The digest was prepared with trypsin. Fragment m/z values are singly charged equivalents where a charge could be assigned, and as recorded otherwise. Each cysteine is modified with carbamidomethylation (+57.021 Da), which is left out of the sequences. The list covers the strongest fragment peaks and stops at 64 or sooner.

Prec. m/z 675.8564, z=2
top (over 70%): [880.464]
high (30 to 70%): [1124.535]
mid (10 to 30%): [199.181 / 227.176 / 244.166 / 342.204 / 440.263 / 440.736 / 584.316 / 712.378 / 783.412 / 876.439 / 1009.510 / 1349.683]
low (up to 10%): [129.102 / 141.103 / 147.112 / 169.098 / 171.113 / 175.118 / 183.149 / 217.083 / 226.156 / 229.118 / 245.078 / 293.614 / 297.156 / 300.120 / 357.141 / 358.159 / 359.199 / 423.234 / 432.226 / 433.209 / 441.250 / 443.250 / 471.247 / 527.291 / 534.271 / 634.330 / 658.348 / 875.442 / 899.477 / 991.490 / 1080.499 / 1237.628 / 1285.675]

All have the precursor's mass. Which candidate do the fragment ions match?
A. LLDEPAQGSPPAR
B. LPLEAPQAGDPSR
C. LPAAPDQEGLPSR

A, that is, LLDEPAQGSPPAR. The matched b and y ions number 14 for A, 3 for B and 4 for C.

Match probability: 99%
Annotation: 141.103 = int(PA-CO) | 169.098 = int(PA) | 175.118 = y_1 | 199.181 = a_2 | 217.083 = int(DE-CO) | 227.176 = b_2 | 229.118 = int(LD) | 245.078 = int(DE) | 297.156 = int(PAQ) | 342.204 = b_3 | 358.159 = int(LDE) | 423.234 = y_4-NH3 | 432.226 = y_9-NH3 2+ | 440.263 = y_4 | 440.736 = y_9 2+ | 443.250 = a_4 | 471.247 = b_4 | 527.291 = y_5 | 584.316 = y_6 | 712.378 = y_7 | 783.412 = y_8 | 880.464 = y_9 | 1009.510 = y_10 | 1124.535 = y_11 | 1237.628 = y_12